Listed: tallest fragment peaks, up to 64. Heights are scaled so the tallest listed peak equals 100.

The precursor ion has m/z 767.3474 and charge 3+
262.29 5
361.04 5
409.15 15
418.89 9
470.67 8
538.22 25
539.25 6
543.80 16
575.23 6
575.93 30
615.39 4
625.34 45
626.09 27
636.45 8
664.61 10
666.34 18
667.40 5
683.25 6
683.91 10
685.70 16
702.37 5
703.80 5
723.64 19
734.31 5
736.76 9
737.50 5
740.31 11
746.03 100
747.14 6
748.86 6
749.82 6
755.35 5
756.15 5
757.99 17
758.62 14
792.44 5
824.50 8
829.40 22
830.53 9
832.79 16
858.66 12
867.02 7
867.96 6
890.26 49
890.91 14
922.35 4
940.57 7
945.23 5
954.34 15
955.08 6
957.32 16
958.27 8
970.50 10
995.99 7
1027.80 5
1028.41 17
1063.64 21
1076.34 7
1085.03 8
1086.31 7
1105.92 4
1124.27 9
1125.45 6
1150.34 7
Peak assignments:
361.04	y3
683.91	y11(2+)
740.31	y12(2+)
832.79	y14(2+)
890.26	y15(2+)
954.34	y16(2+)
1028.41	y17(2+)
685.70	y17(3+)
1085.03	y18(2+)
636.45	b5
970.50	b16(2+)
1063.64	b18(2+)
575.93	y9(2+) or b10(2+)
Best candidate: MNFKDQGITDEM(+15.99)LERDADR, 99%
Calculated mass: 2299.0209 Da
Matched intensity: 27%
Bonds covered: 9 of 18
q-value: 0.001
From protein: Aldehyde-alcohol dehydrogenase (C8U37_1337, A0A2T5I843)
Location: 816-834
Precursor neutral mass: 2299.020 Da
Order taken from the database: Q6-G7, T9-D16, A17-D18

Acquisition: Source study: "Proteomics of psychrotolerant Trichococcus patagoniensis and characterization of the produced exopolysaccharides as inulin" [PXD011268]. This sample is of Trichococcus patagoniensis origin. Conditions of this sample: strain: DSM 18806T; material: cells; treatment: growth at 30 °C; extract: French press lysate, in-gel tryptic digest; fraction: gel slice a. The protease used was trypsin. Data were collected with CID fragmentation on LTQ Orbitrap. Fragment masses are of low resolution, good to about 0.5 m/z.